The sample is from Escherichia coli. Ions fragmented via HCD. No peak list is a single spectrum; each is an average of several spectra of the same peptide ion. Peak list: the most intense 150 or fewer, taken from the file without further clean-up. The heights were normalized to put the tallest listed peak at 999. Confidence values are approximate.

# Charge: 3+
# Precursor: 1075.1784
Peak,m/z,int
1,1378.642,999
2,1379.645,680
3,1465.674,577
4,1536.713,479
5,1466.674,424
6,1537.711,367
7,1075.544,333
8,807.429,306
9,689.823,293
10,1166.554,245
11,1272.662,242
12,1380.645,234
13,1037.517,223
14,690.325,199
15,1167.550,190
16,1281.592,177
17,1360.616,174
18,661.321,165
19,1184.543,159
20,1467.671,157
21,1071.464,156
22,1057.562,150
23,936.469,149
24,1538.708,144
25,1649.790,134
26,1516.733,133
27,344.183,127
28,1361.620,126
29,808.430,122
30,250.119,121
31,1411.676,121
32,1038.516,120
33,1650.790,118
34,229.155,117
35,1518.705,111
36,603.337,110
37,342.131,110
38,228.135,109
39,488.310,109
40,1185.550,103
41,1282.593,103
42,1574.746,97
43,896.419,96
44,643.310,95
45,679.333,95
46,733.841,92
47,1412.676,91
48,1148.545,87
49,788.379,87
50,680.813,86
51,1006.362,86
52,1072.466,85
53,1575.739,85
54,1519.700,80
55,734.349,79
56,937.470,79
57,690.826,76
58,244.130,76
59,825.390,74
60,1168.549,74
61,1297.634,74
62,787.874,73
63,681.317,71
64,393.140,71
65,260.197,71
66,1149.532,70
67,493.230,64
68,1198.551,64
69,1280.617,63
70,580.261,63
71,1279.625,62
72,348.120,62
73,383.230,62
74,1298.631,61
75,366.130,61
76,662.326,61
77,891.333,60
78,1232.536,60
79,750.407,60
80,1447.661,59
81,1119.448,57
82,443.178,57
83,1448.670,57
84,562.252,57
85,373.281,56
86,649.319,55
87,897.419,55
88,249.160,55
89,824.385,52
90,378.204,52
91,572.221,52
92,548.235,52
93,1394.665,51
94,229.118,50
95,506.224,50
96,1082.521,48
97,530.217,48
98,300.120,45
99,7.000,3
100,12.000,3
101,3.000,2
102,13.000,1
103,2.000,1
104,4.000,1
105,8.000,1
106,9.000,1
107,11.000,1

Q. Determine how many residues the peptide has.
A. 28 amino acid residues.

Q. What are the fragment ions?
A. 228.135 is internal IN, 229.118 is internal DL, 260.197 is y2+, 300.120 is internal SPD, 342.131 is internal PDE, 348.120 is internal YDS-H2O, 366.130 is internal YDS, 373.281 is y3+, 378.204 is b3+, 393.140 is internal YND, 443.178 is internal PDET, 488.310 is y4+, 493.230 is b4+, 506.224 is internal YNDL, 562.252 is b5-H2O+, 572.221 is internal PDETE, 580.261 is b5+, 603.337 is y5+, 661.321 is b6-H2O+, 662.326 is b6-H2O+ isotope, 679.333 is b6+, 680.813 is y12-H2O++, 681.317 is y12-H2O++ isotope, 689.823 is y12++, 690.325 is y12++ isotope, 690.826 is y12++ 2nd isotope, 750.407 is y6+, 807.429 is y7+, 808.430 is y7+ isotope, 824.385 is b7-H2O+, 936.469 is y8+, 937.470 is y8+ isotope, 1037.517 is y9+, 1038.516 is y9+ isotope, 1071.464 is b9+, 1072.466 is b9+ isotope, 1148.545 is y10-H2O+, 1149.532 is y10-NH3+, 1166.554 is y10+, 1167.550 is y10+ isotope, 1168.549 is y10+ 2nd isotope, 1184.543 is b10+, 1185.550 is b10+ isotope, 1279.625 is b11-H2O+, 1280.617 is b11-NH3+, 1281.592 is y11+, 1282.593 is y11+ isotope, 1297.634 is b11+, 1298.631 is b11+ isotope, 1360.616 is y12-H2O+, 1361.620 is y12-H2O+ isotope, 1378.642 is y12+, 1379.645 is y12+ isotope, 1380.645 is y12+ 2nd isotope, 1411.676 is b12+, 1412.676 is b12+ isotope, 1447.661 is y13-H2O+, 1448.670 is y13-H2O+ isotope, 1465.674 is y13+, 1466.674 is y13+ isotope, 1467.671 is y13+ 2nd isotope, 1518.705 is y14-H2O+, 1519.700 is y14-H2O+ isotope, 1536.713 is y14+, 1537.711 is y14+ isotope, 1538.708 is y14+ 2nd isotope, 1574.746 is b13+, 1575.739 is b13+ isotope, 1649.790 is y15+, 1650.790 is y15+ isotope

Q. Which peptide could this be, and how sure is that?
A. TIYDSVYNDLINYLASPDETEGFDDLIK (confident, 99%)